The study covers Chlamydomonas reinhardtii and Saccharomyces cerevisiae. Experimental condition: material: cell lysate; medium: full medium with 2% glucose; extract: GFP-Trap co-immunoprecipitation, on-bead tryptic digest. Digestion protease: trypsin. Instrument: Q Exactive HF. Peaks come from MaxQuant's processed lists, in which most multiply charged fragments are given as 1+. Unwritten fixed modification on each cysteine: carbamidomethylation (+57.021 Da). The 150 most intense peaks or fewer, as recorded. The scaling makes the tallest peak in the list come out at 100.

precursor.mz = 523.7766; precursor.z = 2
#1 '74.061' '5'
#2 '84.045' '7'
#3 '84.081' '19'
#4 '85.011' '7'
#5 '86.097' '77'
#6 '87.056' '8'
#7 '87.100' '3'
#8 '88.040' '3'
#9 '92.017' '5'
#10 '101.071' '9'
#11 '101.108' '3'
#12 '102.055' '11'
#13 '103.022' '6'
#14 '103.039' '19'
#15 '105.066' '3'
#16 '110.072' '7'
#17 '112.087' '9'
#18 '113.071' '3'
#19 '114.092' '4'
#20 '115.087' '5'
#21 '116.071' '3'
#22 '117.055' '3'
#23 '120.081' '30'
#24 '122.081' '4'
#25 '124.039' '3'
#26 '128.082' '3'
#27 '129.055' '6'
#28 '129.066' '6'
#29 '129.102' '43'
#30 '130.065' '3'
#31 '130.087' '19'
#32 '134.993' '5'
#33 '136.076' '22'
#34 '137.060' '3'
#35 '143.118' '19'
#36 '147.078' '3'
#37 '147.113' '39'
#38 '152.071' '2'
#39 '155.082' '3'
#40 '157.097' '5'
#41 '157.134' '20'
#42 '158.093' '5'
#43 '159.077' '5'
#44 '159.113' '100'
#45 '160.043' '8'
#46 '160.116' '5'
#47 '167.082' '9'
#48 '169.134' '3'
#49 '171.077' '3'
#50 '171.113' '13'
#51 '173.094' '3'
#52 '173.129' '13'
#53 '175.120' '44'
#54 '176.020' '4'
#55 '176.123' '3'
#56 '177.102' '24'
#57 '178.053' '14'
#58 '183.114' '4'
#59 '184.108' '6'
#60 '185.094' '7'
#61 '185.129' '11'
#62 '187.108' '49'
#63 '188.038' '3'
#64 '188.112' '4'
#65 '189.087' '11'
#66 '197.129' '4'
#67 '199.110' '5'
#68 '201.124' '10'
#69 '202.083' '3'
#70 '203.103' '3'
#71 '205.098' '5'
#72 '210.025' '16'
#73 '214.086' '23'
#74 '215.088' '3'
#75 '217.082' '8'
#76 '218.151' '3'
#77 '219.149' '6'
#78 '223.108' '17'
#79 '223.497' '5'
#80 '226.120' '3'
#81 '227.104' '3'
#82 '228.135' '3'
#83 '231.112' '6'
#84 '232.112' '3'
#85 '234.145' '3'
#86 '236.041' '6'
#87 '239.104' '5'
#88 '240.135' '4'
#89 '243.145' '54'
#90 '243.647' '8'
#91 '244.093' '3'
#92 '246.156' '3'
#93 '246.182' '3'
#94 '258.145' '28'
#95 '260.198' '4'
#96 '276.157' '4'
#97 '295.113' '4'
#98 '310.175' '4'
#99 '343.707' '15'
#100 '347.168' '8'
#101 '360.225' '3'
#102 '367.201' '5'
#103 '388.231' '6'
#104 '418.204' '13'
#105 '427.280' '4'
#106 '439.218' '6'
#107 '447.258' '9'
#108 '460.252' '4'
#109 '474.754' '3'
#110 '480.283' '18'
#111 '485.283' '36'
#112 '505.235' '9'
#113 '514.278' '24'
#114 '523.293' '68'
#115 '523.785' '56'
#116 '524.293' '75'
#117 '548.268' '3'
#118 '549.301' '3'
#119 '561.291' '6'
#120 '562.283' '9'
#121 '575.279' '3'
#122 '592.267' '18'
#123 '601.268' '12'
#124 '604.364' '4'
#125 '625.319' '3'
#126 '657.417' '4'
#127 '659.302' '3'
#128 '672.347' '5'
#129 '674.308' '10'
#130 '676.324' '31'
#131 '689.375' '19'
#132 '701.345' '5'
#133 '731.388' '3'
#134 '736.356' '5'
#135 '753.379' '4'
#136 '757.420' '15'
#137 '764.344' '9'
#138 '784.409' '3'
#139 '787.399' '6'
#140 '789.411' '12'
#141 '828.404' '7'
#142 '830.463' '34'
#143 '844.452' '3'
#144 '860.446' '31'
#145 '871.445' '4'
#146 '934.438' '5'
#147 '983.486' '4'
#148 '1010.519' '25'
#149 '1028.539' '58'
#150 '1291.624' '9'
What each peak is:
- 147.11: y1
- 246.18: y2
- 360.23: y3
- 447.26: y4
- 562.28: y5
- 676.32: y6
- 789.41: y7
- 860.45: y8
- 187.11: b2
- 258.15: b3
- 129.10: y1-18
- 130.09: y1-17
- 659.30: y6-17
- 240.14: b3-18
- 159.11: a2
- 84.08: immonium K-17
- 86.10: immonium L/I
- 87.06: immonium N
- 88.04: immonium D
- 101.11: immonium K
- 87.10: immonium L/I iso1
- 160.12: a2 iso1
- 188.11: b2 iso1
Best hit: SVALNDSNVK - high, 99%
Mods: none
Theoretical neutral mass: 1045.5404 Da
Mass error: -1.7 ppm
Explained intensity: 28%
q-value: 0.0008
Source protein: Exosome complex component RRP42 (RRP42, Q12277)
Protein positions: 228-237
Taxon: Saccharomyces cerevisiae